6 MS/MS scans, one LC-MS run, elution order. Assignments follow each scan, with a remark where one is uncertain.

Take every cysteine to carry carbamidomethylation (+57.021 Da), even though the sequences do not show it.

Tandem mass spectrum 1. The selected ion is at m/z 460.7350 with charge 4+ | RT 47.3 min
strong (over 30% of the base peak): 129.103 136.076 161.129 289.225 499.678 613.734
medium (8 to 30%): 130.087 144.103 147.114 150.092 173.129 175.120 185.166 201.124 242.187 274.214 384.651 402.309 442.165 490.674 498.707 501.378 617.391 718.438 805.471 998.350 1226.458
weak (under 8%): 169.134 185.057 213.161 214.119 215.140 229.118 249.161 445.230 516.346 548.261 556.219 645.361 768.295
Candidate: DDHRDEDDIDLVIK(me)K
Confidence: 90%
Elemental formula: C77H126N22O30
Ions assigned:
- 147.114: y1
- 289.225: y2
- 402.309: y3
- 501.378: y4
- 768.295: b6
- 384.651: b6^2+
- 442.165: b7^2+
- 998.350: b8
- 499.678: b8^2+
- 556.219: b9^2+
- 1226.458: b10
- 613.734: b10^2+
- 129.103: y1-H2O
- 130.087: y1-NH3
- 490.674: b8-H2O^2+

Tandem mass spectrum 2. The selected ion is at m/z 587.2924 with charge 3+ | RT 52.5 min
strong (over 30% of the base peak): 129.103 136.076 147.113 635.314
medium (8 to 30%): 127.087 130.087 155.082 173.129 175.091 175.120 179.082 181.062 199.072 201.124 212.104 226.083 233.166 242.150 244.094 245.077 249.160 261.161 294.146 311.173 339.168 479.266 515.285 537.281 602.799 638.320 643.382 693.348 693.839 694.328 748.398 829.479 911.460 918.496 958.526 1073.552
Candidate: ENLQAMDESVKD(-h2o)ASLK
Confidence: 75%
Also possible: ENLQAMDESVKDAS(-h2o)LK 10%
The peaks do not settle the modification site.
Ions assigned, assuming the first:
- 147.113: y1
- 515.285: y5
- 643.382: y6
- 829.479: y8
- 958.526: y9
- 1073.552: y10
- 537.281: y10^2+
- 602.799: y11^2+
- 638.320: y12^2+
- 244.094: b2
- 129.103: y1-H2O
- 130.087: y1-NH3
- 201.124: y4-NH3^2+
- 693.348: y13-H2O^2+
- 693.839: y13-NH3^2+
- 226.083: b2-H2O
- 339.168: b3-H2O

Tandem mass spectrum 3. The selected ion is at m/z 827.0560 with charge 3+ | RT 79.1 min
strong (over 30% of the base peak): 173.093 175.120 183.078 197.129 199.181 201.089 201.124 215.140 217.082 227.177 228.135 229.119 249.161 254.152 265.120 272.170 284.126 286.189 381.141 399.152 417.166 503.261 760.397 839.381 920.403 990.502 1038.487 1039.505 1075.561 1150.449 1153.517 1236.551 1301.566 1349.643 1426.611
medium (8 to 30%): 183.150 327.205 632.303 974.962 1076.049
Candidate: EATDITGITYIM(ox)DYDKEQAER at M+1
Confidence: 99%
Elemental formula: C105H164N26O41S
Ions assigned:
- 175.120: y1
- 503.261: y4
- 632.303: y5
- 760.397: y6
- 1038.487: y8
- 1153.517: y9
- 839.381: y13^2+
- 974.962: y16^2+
- 201.089: b2
- 417.166: b4
- 1236.551: y10-CH4SO
- 1349.643: y11-CH4SO
- 183.078: b2-H2O
- 284.126: b3-H2O
- 399.152: b4-H2O
- 173.093: a2

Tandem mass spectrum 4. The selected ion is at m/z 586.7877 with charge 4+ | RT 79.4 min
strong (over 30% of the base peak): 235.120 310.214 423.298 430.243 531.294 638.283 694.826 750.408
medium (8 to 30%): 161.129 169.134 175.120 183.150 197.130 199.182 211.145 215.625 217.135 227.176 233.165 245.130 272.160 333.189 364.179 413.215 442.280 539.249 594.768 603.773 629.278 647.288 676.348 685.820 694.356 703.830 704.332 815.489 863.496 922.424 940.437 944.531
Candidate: HPFW(ox)EQVHESLPFYTPTGR
Confidence: 75%
Ions assigned:
- 175.120: y1
- 333.189: y3
- 430.243: y4
- 215.625: y4^2+
- 531.294: y5
- 694.356: y6
- 235.120: b2
- 940.437: b7
- 539.249: b8^2+
- 603.773: b9^2+
- 647.288: b10^2+
- 703.830: b11^2+
- 413.215: y4-NH3
- 676.348: y6-H2O
- 364.179: b3-H2O
- 922.424: b7-H2O
- 594.768: b9-H2O^2+
- 638.283: b10-H2O^2+
- 694.826: b11-H2O^2+
- 183.150: LP-CO internal
- 211.145: LP internal
- 217.135: PF-CO internal
- 245.130: PF internal
- 704.332: b11^2+ isotope

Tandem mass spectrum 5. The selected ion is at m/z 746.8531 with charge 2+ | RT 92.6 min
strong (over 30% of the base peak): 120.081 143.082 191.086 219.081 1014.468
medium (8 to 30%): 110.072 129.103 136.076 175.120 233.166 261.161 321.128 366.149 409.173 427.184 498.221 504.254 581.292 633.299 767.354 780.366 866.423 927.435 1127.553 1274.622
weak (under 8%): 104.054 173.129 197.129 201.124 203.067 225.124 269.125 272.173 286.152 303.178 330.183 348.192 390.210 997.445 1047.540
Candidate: SMFISFFENSNR(me)
Confidence: 45%
Ions assigned:
- 303.178: y2
- 390.210: y3
- 504.254: y4
- 633.299: y5
- 780.366: y6
- 927.435: y7
- 1014.468: y8
- 1127.553: y9
- 1274.622: y10
- 219.081: b2
- 366.149: b3
- 286.152: y2-NH3
- 997.445: y8-NH3
- 191.086: a2
- 173.129: IS-CO internal
- 201.124: IS internal
- 233.166: FI-CO internal
- 261.161: FI internal
- 330.183: FIS-H2O internal
- 348.192: FIS internal
- 104.054: immonium M
- 120.081: immonium F

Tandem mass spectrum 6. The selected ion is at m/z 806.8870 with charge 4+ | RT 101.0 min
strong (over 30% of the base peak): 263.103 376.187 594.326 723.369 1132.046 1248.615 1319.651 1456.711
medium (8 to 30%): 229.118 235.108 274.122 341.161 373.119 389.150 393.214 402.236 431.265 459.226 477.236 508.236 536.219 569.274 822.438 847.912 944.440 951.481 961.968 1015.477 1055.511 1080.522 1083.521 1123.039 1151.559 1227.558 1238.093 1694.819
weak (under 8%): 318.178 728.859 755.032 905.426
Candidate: TIFDLCPDPGWLDTHHAPAEEVEYIE(me)R
Confidence: 70%
Also possible: TIFDLCPDPGWLDTHHAPAEEVEYIER(me) 20%
The peaks do not settle the modification site.
Ions assigned, assuming the first:
- 318.178: y2
- 431.265: y3
- 594.326: y4
- 723.369: y5
- 822.438: y6
- 951.481: y7
- 1080.522: y8
- 1151.559: y9
- 1248.615: y10
- 1319.651: y11
- 1456.711: y12
- 728.859: y12^2+
- 1694.819: y14
- 847.912: y14^2+
- 905.426: y15^2+
- 961.968: y16^2+
- 1083.521: y18^2+
- 1132.046: y19^2+
- 755.032: y19^3+
- 1238.093: y21^2+
- 477.236: b4
- 1123.039: y19-H2O^2+
- 459.226: b4-H2O
- 944.440: b16-H2O^2+
- 229.118: DL internal
- 235.108: FD-CO internal
- 263.103: FD internal
- 274.122: LC internal
- 341.161: PGW internal
- 373.119: CPD internal
- 376.187: IFD internal
- 389.150: DLC internal
- 536.219: FDLC internal
- 569.274: PGWLD internal

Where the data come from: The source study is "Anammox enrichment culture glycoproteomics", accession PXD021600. Species in the dataset: Candidatus Kuenenia stuttgartensis and Candidatus Brocadia sapporoensis. Sample conditions: material: enrichment culture biomass. The sample was digested using trypsin. Which instrument and fragmentation? Q Exactive and HCD.